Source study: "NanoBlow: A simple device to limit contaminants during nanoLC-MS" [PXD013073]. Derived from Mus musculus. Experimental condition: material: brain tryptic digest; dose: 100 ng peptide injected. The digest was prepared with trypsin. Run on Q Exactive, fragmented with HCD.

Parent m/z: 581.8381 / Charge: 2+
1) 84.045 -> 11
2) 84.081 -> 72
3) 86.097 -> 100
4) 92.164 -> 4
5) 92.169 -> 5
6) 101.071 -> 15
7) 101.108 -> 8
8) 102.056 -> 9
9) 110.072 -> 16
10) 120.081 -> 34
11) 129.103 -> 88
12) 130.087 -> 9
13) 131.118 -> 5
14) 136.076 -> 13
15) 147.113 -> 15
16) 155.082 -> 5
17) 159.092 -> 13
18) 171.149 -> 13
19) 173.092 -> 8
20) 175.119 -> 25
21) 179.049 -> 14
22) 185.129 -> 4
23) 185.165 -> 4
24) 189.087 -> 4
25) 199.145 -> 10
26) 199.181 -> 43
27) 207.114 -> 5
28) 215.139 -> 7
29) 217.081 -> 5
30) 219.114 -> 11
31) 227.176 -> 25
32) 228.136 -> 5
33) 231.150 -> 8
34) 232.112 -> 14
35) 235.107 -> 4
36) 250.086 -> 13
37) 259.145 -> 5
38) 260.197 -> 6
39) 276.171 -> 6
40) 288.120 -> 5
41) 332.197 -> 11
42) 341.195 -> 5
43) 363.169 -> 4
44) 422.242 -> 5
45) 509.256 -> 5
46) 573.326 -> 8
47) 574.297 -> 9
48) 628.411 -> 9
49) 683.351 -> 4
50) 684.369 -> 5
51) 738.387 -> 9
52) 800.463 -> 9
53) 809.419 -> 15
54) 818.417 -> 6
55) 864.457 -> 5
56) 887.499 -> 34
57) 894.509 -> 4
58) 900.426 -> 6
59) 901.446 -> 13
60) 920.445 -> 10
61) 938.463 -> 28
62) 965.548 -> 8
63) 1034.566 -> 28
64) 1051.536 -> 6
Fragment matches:
84.081 immonium K-17
86.097 immonium L/I
101.108 a1
120.081 immonium F
175.119 y1
259.145 b2-17
276.171 b2
573.326 precursor-17^2
628.411 y6
800.463 y8
887.499 y9
1034.566 y10
First choice: KFSGDVVLAAR
Chance of being right: 0.99
Lower-ranked matches: none
Calculated monoisotopic mass: 1161.6506 Da
Precursor error: +9.5 ppm
Share of listed intensity explained: 37%
Bond coverage: 5 of 10
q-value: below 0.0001
Protein's organism: Mus musculus
Stretches of unproven order: G4-D5, V6-A10